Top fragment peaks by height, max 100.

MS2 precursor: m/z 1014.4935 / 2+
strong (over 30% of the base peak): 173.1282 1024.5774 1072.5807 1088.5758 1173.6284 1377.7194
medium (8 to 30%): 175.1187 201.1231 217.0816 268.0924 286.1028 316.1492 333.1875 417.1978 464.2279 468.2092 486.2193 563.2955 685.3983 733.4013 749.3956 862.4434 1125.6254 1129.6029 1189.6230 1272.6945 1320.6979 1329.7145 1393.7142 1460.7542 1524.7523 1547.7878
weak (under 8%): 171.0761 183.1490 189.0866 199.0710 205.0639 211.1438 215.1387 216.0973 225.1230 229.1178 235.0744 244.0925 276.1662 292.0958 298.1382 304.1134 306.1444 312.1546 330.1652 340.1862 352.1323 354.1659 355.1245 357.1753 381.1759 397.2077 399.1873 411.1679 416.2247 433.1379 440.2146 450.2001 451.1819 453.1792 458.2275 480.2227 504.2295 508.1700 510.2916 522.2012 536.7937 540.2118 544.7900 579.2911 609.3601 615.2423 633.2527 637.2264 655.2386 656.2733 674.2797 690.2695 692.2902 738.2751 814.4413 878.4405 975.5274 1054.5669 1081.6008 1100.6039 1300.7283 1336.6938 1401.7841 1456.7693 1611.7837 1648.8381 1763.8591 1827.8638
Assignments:
ion	m/z
y1 +R	175.12
y2 +T	276.17
y3 +G	333.19
y4 +M	464.23
y5 +V	563.30
y7 +GL	733.40
y8 +E	862.44
y9 +L	975.53
y10 +P	1072.58
y10²⁺	536.79
y11 +T	1173.63
y12 +F	1320.70
y13 +G	1377.72
y14 +M(ox)	1524.75
y15 +S	1611.78
y17 +DT	1827.86
b2 +SI	201.12
b3 +D	316.15
b4 +T	417.20
b5 +S	504.23
y10-H2O	1054.57
y14-CH4SO	1460.75
y15-CH4SO	1547.79
y16-CH4SO	1648.84
y17-CH4SO	1763.86
b3-H2O	298.14
b4-H2O	399.19
b5-H2O	486.22
b6-H2O	633.25
b7-H2O	690.27
a2	173.13
internal TS-H2O	171.08
internal PL-CO	183.15
internal TS	189.09
internal DT-H2O	199.07
internal M(ox)G	205.06
internal PL	211.14
internal DT	217.08
internal ID	229.12
internal SM(ox)	235.07
internal DTS-H2O	286.10
internal SM(ox)G	292.10
internal DTS	304.11
internal GFT	306.14
internal IDT-H2O	312.15
internal IDT	330.17
internal PLE	340.19
internal M(ox)GF	352.13
internal PLEG	397.21
internal M(ox)GFT	453.18
internal PLEGL	510.29
internal PLEGLV	609.36
Match: SIDTSM(ox)GFTPLEGLVMGTR
Estimated probability: 99%
PTMs: oxidation on M6; Precursor mass error: +1.0 ppm; Share of listed intensity explained: 61%; Source protein: Acetate kinase (ackA, B5Y7W0); Residues: 223-241

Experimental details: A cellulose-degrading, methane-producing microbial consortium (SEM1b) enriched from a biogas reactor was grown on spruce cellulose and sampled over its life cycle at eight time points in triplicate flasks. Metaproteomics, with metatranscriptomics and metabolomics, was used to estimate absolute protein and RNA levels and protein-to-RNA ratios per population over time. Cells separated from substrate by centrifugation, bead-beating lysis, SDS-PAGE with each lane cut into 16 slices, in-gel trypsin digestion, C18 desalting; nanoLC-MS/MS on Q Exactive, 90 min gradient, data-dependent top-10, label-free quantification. Sample details: organism: SEM1b microbial consortium (Ruminiclostridium thermocellum, Coprothermobacter proteolyticus, Methanothermobacter thermautotrophicus and others); material: cells from culture; medium: spruce cellulose medium; time: 13 h. Proteins were digested with trypsin. Instrument used: Q Exactive. Fragmentation used: HCD.